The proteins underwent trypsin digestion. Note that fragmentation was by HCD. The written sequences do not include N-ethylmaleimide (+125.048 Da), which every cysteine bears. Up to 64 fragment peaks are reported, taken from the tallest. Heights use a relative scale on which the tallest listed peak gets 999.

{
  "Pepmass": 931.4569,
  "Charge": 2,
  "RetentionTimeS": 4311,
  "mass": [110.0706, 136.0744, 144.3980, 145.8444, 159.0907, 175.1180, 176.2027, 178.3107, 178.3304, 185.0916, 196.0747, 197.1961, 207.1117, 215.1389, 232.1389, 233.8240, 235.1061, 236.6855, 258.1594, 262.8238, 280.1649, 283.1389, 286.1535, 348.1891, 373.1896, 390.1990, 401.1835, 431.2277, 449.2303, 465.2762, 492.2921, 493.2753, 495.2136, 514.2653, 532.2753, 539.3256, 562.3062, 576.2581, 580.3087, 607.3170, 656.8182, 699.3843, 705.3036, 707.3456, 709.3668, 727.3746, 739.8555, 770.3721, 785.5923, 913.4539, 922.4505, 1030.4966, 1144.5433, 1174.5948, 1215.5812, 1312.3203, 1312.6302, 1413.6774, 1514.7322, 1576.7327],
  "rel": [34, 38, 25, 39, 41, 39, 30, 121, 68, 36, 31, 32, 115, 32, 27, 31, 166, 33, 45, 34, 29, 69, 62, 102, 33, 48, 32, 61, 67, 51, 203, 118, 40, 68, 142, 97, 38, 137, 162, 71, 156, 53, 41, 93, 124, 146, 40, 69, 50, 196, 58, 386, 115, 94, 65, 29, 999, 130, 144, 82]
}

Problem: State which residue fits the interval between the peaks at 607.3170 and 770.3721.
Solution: The spacing comes out at 163.0551. That corresponds to tyrosine (Y), residue mass 163.0633.

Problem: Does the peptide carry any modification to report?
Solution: The answer is no.

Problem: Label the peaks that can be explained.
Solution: 136.0744 [imm. Y] | 175.1180 [y_1] | 207.1117 [a_2] | 215.1389 [IT internal] | 235.1061 [b_2] | 283.1389 [PAN internal] | 348.1891 [b_3] | 431.2277 [b_4-H2O] | 492.2921 [y_4] | 532.2753 [b_5-H2O] | 607.3170 [y_5] | 656.8182 [y_11^2] | 707.3456 [y_12^2] | 770.3721 [y_6] | 922.4505 [prec-H2O^2] | 1030.4966 [y_8] | 1144.5433 [y_9] | 1215.5812 [y_10] | 1312.6302 [y_11] | 1413.6774 [y_12] | 1514.7322 [y_13]

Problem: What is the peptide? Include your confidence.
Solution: SFITTPANPYYDAFVR
Est. probability: 0.99

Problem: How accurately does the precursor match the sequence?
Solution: The deviation from the calculated m/z of 931.4596 is -2.9 ppm.

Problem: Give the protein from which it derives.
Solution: leucine--tRNA ligase (Rt10032_c11g4397, A0A511KJ46, Rhodotorula toruloides), residues 246 to 261; number of other genes with the same peptide: 2.

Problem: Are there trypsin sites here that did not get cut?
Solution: It has none.